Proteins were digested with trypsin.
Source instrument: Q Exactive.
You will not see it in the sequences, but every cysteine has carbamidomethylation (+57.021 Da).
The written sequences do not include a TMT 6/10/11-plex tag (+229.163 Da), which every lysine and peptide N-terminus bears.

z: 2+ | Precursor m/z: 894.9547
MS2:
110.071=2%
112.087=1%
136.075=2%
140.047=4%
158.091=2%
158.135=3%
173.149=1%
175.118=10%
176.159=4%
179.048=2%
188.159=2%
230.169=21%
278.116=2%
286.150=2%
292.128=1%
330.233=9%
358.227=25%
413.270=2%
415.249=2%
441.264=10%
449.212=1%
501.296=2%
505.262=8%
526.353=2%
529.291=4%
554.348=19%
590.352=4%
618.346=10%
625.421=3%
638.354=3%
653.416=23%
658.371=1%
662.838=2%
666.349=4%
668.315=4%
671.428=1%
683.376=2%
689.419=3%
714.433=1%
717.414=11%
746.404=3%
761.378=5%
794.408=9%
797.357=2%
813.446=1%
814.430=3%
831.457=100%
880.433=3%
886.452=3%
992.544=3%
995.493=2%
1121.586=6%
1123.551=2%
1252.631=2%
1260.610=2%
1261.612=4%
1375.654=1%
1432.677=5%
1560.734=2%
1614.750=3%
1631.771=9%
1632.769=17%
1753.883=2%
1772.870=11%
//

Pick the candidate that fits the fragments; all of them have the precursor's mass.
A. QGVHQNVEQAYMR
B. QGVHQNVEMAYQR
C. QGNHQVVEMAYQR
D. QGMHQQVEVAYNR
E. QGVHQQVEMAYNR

C

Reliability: near certain, 99%
Peak labels:
  358.227 b1
  230.169 tag ion
  175.118 y1
  330.233 a1
  794.408 b5
  1121.586 b8
  529.291 b3
  666.349 b4
  668.315 y5
  992.544 b7
  638.354 a4
  136.075 imm. Y
  286.150 y2-NH3
  995.493 y8
  415.249 b2
  797.357 y6
  1123.551 y9
  1252.631 b9
  110.071 imm. H
  501.296 a3
  1260.610 y10
  158.091 y1-NH3
  112.087 imm. R-NH3
  449.212 y3-NH3